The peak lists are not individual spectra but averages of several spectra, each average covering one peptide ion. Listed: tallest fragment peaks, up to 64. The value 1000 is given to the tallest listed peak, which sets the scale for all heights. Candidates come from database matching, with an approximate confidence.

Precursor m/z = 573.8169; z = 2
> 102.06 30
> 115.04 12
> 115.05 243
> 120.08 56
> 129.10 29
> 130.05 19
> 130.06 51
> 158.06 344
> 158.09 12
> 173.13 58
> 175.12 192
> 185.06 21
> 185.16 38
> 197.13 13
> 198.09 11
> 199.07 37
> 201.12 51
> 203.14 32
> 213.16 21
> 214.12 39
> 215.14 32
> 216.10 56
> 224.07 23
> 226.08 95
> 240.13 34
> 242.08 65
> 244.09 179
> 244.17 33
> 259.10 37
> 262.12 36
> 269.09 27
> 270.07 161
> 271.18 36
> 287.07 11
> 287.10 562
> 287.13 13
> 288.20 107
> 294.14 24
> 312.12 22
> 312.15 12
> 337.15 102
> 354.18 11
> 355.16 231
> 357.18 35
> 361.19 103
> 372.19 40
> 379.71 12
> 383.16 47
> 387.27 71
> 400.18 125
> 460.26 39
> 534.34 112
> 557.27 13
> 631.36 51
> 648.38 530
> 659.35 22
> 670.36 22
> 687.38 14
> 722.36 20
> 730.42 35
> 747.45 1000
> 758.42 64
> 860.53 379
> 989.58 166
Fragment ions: y1+ +R = 175.12, y2+ +L = 288.20, y3+ +V = 387.27, y4+ +F = 534.34, y5+ +N = 648.38, y6+ +V = 747.45, y7+ +I = 860.53, y8+ +E = 989.58, b1+ +[Carbamyl]-N = 158.06, b2+ +E = 287.10, b3+ +I = 400.18, y1-NH3+ = 158.09, y2-NH3+ = 271.18, y5-NH3+ = 631.36, y6-NH3+ = 730.42, b2-H2O+ = 269.09, b2-NH3+ = 270.07, b3-NH3+ = 383.16, a1+ = 130.06, a2+ = 259.10, a3+ = 372.19, internal IV-CO = 185.16, internal IV = 213.16, internal VN = 214.12, internal NF = 262.12, internal VNF = 361.19, internal VNFV = 460.26, E immonium = 102.06, F immonium = 120.08
Peptide: [Carbamyl]-NEIVNFVLR
Reliability: confident, 99%

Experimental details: Sample source (organism): Escherichia coli. Spectra were acquired by HCD fragmentation.